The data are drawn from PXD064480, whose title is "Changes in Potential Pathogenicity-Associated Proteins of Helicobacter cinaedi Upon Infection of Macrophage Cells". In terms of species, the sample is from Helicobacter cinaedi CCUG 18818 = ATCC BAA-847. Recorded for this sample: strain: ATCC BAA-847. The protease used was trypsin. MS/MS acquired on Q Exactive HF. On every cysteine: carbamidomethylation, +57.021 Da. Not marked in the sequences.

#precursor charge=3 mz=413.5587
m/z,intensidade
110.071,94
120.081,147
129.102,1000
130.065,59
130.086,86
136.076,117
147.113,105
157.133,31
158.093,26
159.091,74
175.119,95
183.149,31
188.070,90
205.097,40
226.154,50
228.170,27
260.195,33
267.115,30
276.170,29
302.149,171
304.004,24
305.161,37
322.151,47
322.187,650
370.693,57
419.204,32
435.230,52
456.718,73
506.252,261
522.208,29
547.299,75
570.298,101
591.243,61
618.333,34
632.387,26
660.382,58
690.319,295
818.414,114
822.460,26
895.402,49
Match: VKVGDRFDFR
Certainty: high
Modifications: none
Elemental formula: C56H87N17O15
Calculated monoisotopic mass: 1237.6568 Da
Precursor mass error: -2.0 ppm
Matched intensity: 35%
Backbone bonds with an ion: 6 of 9
Protein's organism: Helicobacter cinaedi
Neutral mass: 1237.654 Da
Annotation: 120.08 (immonium F); 158.09 (y1-NH3); 175.12 (y1); 228.17 (b2); 305.16 (y2-NH3); 322.19 (y2); 370.69 (y5 2+); 419.20 (y3-H2O); 456.72 (y7 2+); 506.25 (y8 2+); 570.30 (y9 2+); 895.40 (y7-NH3)